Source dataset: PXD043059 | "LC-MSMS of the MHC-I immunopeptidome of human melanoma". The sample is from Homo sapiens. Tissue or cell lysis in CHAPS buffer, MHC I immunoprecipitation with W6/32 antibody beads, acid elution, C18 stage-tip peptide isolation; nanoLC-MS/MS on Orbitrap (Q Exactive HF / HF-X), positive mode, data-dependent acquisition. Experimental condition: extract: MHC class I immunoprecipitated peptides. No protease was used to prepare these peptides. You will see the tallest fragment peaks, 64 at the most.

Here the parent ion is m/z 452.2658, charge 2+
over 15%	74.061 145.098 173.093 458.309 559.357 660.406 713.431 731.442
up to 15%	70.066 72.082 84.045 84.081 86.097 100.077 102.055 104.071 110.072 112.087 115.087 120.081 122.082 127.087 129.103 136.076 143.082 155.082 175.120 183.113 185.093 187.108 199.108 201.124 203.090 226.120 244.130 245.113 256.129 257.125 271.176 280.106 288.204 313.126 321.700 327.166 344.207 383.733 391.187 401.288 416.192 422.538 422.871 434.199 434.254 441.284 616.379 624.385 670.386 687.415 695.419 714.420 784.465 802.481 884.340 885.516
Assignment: TAATTGILR
Confidence: almost certain, 99%
Monoisotopic mass: 902.5185 Da
Cleavages seen: 8 of 8
Protein match: Germinal-center associated nuclear protein (MCM3AP, O60318)
Location: 1123-1131
Taxon: Homo sapiens
Residues the ladder does not order: none
Interpreted peaks:
175.120	y1
288.204	y2
401.288	y3
458.309	y4
559.357	y5
660.406	y6
731.442	y7
802.481	y8
173.093	b2
244.130	b3
271.176	y2-NH3
441.284	y4-NH3
321.700	y6-H2O²⁺
713.431	y7-H2O
714.420	y7-NH3
784.465	y8-H2O
155.082	b2-H2O
226.120	b3-H2O
327.166	b4-H2O
74.061	a1
145.098	a2
115.087	internal-AA-CO
143.082	internal-AA
86.097	imm(L/I)
112.087	imm(R-NH3)